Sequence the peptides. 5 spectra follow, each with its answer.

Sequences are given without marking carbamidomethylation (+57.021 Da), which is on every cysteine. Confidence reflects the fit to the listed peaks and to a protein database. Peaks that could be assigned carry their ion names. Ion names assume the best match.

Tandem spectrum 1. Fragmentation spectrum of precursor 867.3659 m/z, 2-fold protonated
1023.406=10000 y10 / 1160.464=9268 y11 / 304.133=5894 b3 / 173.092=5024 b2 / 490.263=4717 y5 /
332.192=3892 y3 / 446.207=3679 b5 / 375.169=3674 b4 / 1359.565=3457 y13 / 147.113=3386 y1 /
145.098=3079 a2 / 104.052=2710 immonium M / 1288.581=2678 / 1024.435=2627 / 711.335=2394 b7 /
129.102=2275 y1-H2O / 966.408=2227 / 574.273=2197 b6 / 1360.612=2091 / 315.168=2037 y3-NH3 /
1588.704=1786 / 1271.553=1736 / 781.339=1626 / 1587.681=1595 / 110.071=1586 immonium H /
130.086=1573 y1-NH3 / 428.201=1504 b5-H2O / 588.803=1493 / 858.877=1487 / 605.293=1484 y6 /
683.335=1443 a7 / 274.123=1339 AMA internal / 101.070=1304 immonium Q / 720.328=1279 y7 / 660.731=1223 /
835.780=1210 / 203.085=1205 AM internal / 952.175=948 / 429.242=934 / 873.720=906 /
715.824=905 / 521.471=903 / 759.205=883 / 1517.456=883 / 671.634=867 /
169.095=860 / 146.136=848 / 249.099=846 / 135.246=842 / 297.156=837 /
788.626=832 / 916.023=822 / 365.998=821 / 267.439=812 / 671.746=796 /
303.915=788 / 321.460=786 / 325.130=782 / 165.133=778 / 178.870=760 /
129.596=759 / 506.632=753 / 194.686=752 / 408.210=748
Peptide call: TAMAAQHGMDDDGTGQK, firm

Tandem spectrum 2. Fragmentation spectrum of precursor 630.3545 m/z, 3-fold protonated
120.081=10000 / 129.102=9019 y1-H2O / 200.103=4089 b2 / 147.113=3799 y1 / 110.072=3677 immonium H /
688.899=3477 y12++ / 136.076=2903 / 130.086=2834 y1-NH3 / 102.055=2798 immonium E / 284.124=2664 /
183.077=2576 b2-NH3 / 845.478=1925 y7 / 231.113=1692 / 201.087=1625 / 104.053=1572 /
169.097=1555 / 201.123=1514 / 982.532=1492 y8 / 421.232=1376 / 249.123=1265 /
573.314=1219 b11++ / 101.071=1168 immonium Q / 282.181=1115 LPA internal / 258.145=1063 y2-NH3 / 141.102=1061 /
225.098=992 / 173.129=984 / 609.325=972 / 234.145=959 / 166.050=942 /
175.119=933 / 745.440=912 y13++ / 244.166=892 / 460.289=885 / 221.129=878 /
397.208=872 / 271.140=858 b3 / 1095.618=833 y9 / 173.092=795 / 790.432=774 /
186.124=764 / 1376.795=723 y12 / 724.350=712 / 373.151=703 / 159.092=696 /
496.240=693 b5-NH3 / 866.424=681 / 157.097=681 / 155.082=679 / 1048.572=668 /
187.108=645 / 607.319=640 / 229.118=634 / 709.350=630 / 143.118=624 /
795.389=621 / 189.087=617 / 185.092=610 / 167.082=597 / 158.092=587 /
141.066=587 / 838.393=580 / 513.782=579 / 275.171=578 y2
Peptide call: AQAELPAILHTELNLQK, firm

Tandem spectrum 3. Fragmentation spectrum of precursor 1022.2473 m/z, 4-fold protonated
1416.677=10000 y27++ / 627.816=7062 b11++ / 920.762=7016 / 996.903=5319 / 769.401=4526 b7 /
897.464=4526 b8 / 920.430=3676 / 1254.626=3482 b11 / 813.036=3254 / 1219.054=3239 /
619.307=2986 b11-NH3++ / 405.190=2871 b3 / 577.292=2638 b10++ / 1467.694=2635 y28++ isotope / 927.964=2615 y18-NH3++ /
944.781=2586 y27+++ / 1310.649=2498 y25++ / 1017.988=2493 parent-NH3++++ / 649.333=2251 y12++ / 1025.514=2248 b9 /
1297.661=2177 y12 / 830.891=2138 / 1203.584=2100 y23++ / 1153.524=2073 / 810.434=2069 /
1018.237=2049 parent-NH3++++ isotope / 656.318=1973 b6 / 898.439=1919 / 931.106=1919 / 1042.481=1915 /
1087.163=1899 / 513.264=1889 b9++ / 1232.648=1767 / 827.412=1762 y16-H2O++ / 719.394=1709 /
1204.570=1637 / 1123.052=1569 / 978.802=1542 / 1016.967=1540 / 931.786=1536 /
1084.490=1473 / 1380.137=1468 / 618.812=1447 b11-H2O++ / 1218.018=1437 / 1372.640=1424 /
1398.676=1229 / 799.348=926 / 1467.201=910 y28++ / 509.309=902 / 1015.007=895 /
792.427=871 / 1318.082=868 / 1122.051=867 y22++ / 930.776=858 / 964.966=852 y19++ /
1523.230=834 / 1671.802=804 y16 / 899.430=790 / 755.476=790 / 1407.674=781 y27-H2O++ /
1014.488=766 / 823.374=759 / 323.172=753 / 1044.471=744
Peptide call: RM(+15.99)TPPGIQQQTPDDVYSQVGTVSADTPPPHHGLQTSVQ, good

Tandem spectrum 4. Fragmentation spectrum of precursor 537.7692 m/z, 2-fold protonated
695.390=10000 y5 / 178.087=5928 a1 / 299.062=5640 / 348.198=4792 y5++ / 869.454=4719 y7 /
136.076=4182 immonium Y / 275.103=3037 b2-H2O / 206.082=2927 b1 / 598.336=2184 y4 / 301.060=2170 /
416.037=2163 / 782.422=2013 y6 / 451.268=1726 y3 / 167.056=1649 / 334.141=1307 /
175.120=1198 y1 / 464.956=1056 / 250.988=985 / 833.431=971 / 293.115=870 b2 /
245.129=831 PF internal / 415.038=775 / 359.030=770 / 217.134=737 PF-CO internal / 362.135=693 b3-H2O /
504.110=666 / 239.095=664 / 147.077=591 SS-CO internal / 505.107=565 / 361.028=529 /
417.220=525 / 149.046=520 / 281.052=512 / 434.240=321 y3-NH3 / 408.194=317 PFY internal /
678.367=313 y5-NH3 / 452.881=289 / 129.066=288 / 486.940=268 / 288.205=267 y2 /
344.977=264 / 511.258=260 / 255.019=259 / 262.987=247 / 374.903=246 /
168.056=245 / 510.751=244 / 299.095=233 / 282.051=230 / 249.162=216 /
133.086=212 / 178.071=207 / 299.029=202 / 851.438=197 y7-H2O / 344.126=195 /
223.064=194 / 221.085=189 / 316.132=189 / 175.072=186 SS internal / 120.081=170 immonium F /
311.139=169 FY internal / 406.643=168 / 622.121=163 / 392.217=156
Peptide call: (+42.01)-YSSPFYIR, firm

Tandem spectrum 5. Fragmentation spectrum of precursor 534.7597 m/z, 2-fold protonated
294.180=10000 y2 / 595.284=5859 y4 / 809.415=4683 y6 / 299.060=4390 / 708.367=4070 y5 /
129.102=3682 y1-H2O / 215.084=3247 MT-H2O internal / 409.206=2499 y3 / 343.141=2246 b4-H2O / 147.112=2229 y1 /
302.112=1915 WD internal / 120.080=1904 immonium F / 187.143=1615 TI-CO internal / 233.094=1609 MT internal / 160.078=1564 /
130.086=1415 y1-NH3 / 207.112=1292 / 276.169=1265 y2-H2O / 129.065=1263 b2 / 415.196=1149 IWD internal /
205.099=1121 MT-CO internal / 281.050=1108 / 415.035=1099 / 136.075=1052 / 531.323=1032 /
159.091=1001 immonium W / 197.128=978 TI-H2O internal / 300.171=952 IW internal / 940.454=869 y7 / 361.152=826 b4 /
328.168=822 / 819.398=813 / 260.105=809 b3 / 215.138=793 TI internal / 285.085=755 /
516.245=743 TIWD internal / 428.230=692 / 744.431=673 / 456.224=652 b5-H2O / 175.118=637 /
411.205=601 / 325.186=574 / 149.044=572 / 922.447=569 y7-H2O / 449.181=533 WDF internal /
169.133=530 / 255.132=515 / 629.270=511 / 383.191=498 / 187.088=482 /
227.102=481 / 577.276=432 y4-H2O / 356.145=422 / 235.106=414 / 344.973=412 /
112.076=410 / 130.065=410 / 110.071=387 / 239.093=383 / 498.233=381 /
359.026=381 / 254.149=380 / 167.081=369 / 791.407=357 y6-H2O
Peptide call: GAMTIWDFK, firm

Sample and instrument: Derived from Homo sapiens. Fragmentation technique: HCD.